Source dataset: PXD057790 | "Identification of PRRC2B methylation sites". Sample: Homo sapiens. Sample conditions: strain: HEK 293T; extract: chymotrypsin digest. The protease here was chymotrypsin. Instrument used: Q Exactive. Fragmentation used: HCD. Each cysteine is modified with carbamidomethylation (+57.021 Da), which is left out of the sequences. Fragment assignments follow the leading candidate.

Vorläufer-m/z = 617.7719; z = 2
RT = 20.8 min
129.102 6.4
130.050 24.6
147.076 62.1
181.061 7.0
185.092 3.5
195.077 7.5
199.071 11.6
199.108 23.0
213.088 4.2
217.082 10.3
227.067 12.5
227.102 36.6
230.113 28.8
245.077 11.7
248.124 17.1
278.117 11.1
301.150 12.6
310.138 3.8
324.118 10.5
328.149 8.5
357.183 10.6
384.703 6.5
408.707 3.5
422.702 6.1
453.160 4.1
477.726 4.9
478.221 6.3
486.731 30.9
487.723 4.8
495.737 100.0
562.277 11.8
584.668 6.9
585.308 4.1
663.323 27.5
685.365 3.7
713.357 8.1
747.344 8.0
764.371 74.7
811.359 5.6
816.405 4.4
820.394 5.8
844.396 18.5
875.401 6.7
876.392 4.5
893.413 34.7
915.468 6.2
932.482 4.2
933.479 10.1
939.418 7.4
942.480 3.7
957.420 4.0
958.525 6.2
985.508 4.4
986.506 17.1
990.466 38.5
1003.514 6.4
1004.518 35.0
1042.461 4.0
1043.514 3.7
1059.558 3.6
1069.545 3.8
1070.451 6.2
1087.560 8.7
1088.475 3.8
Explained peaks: y1 (147.076); y2 (278.117); y4 (562.277); y5 (663.323); y6 (764.371); y7 (893.413); y8 (990.466); y8++ (495.737); b2 (245.077); b8 (957.420); b9 (1088.475); y1-NH3 (130.050); y6-NH3 (747.344); y7-H2O (875.401); y7-NH3 (876.392); y8-H2O++ (486.731); b2-H2O (227.067); b3-H2O (324.118); b4-H2O (453.160); b7-H2O (811.359); b8-H2O (939.418); b9-H2O (1070.451); a2 (217.082); int(DP-CO) (185.092); int(PE-CO) (199.108); int(DP) (213.088); int(PE) (227.102); int(PET-H2O) (310.138); int(PET) (328.149); int(PETTRQ) (713.357)
Peptide candidates:
  EDPETTRQMQ [0.99]
Mods: none
Molecular formula: C48H79N15O21S
Matched intensity: 67%
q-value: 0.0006
Protein: Eukaryotic translation initiation factor 3 subunit E (EIF3E, P60228)
Protein positions: 96-105
Neutral mass: 1233.529 Da
Specificity: one end was not made by the enzyme